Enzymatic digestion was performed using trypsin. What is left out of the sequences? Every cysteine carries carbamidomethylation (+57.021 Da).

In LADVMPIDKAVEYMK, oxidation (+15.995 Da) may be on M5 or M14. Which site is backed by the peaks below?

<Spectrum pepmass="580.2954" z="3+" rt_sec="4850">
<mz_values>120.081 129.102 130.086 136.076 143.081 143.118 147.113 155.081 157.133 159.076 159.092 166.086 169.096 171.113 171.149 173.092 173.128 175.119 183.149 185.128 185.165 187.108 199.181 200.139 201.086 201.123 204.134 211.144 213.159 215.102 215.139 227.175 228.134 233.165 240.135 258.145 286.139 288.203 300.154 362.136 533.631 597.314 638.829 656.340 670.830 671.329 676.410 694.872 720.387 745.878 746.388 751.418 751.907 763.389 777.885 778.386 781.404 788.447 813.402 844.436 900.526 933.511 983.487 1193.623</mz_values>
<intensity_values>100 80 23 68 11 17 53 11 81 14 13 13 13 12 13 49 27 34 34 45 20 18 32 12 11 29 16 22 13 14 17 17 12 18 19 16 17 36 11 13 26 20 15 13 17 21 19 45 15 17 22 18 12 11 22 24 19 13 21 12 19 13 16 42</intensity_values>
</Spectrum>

It sits on M5: LADVM(+15.99)PIDKAVEYMK. Placement on M5 fits y10^2 at 597.314, y8 at 983.487 and y10 at 1193.623; placement on M14 does not.

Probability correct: 0.99
Matched peaks: y1 (147.11); y8 (983.49); y10 (1193.62); y10^2 (597.31); y11^2 (670.83); y13^2 (777.89); y14^2 (813.40); b2 (185.13); b3 (300.15); y1-H2O (129.10); y1-NH3 (130.09); y13-CH4SO^2 (745.88); y14-CH4SO^2 (781.40); a2 (157.13); internal ADV (286.14); internal DVM(+15.99) (362.14); imm. Y (136.08); y11^2+i (671.33); y13^2+i (778.39)